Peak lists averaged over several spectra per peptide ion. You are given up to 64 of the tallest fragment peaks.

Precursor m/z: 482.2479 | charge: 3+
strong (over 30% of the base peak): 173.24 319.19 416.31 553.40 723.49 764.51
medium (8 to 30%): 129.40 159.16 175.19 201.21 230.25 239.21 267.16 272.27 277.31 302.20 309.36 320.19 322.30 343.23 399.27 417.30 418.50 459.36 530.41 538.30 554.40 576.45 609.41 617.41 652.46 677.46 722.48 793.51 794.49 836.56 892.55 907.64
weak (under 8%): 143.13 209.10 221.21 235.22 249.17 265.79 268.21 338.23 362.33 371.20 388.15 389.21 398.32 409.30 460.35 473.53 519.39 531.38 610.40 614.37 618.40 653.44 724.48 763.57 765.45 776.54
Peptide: HEAAEALAVHPSGR, probability 99%
PTMs: none; Formula: C61H97N21O20; Bonds covered: 11 of 13; Stretches of unproven order: H1-E2, S12-G13
Annotation: 175.19 = y1, 319.19 = y3, 416.31 = y4, 553.40 = y5, 277.31 = y5²⁺, 652.46 = y6, 723.49 = y7, 836.56 = y8, 907.64 = y9, 267.16 = b2, 338.23 = b3, 409.30 = b4, 538.30 = b5, 609.41 = b6, 722.48 = b7, 793.51 = b8, 892.55 = b9, 302.20 = y3-NH3, 398.32 = y4-H2O, 399.27 = y4-NH3, 249.17 = b2-H2O, 239.21 = a2, 417.30 = y4+i, 610.40 = b6+i, 653.44 = y6+i, 724.48 = y7+i, 794.49 = b8+i

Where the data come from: Sample organism: Zea mays. The data were collected using HCD fragmentation. Expect fragment mass errors of up to 0.5 m/z.